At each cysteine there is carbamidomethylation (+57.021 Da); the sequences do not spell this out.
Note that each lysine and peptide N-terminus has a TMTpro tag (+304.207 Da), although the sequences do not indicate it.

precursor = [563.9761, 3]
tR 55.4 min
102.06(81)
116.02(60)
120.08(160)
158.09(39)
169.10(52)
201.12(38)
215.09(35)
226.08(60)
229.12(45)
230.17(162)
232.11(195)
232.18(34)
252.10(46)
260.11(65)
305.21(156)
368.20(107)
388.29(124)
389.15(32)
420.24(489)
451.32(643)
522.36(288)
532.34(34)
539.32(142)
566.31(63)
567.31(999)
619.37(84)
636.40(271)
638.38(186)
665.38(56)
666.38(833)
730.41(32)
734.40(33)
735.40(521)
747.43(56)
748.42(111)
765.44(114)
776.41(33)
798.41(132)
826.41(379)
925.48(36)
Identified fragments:
  451.32 y_1 +K
  522.36 y_2 +A
  636.40 y_3 +N
  765.44 y_4 +E
  420.24 b_1 +D
  567.31 b_2 +F
  666.38 b_3 +V
  826.41 b_4 +C
  925.48 b_5 +V
  619.37 y_3-NH3
  747.43 y_4-H2O
  748.42 y_4-NH3
  539.32 a_2
  638.38 a_3
  798.41 a_4
  201.12 internal-VE-CO
  229.12 internal-VE
  232.11 internal-VC-CO
  260.11 internal-VC
  389.15 internal-CVE
  102.06 immonium E
  120.08 immonium F
  305.21 cleaved tag
Proposed peptide: DFVCVENAK (99%)
Mass error: +0.7 ppm | Cleavages seen: 8 of 8 | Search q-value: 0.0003 | Observed mass: 1688.906 Da | Order taken from the database: none

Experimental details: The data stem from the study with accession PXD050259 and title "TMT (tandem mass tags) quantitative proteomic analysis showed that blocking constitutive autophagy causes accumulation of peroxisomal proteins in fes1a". Sample from Arabidopsis thaliana. Sample details: material: seedlings; medium: MS solid medium. Enzyme used for proteolysis: trypsin. Recorded with HCD fragmentation (instrument: Q Exactive HF).